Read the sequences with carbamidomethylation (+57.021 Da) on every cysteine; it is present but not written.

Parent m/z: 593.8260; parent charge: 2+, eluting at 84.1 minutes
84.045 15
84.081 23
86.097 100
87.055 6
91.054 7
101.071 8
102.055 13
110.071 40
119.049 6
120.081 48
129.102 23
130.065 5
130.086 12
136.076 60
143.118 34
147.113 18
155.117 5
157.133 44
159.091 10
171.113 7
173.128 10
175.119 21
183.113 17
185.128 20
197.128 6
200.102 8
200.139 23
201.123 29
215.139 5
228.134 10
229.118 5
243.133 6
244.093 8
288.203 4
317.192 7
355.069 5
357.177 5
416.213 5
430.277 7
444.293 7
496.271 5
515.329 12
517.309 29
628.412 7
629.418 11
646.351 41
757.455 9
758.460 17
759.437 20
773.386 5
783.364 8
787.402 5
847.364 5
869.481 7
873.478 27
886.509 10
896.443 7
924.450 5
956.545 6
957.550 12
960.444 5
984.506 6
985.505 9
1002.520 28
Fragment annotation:
175.119,y1
317.192,y3
430.277,y4
517.309,y5
646.351,y6
759.437,y7
873.478,y8
1002.520,y9
185.128,b2
984.506,y9-18
157.133,a2
357.177,internal-LEN
84.045,Imm-E-18
86.097,Imm-L/I
87.055,Imm-N
102.055,Imm-E
Rank 1: ALENLESLAAR (high)
Calculated monoisotopic mass: 1185.6354 Da
Cleavages seen: 8 of 10
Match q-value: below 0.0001
Species: Mytilus edulis
Neutral mass: 1185.637 Da
Likely co-fragmented peptide: EVAQELAGVIR, charge 2, m/z 592.84; its peaks: b2 229.118, y2 288.203, y4 444.293, y5 515.329, y6 628.412, y7 757.455, y9 956.545

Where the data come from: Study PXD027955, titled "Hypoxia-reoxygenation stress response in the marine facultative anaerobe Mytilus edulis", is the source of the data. The material is from Mytilus edulis. Sample details: material: digestive gland mitochondria; extract: phosphoprotein enrichment; treatment: hypoxia-reoxygenation (10 min anoxia, 15 min reoxygenation). Proteins were proteolysed with trypsin. Run on Q Exactive.